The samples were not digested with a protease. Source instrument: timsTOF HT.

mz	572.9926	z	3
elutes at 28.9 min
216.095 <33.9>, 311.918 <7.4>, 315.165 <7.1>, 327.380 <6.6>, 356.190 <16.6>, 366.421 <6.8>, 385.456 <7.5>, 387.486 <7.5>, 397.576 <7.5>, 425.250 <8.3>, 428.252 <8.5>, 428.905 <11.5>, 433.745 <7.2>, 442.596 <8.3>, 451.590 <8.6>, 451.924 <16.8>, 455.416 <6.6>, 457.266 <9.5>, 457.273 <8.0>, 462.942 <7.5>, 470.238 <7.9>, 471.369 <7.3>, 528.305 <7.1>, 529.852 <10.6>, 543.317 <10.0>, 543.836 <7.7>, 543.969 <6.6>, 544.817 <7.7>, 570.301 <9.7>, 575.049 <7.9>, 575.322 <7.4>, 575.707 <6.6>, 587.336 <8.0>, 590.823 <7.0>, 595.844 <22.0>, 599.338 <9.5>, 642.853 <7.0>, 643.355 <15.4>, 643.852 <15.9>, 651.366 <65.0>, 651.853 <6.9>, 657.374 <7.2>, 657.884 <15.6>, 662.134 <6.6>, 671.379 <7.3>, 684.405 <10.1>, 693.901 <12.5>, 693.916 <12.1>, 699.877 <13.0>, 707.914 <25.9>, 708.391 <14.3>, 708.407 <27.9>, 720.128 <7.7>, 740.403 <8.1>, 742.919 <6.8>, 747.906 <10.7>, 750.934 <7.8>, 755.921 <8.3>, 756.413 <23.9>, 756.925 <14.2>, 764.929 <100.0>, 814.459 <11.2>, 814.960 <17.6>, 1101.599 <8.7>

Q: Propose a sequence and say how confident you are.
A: SQVIKDKLFNQINVA - 99%

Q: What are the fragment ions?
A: 216.10 -> b2; 315.17 -> b3; 428.25 -> b4; 470.24 -> internal-NQIN; 587.34 -> b10^2; 642.85 -> b11-17^2; 651.37 -> b11^2; 671.38 -> b6; 707.91 -> b12^2; 742.92 -> y13-17^2; 755.92 -> b13-18^2; 756.41 -> b13-17^2; 764.93 -> b13^2; 814.46 -> b14^2; 814.96 -> b14^2 iso1

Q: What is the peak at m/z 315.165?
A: m/z 315.165 is b3: the first 3 residues (SQV), charge 1+.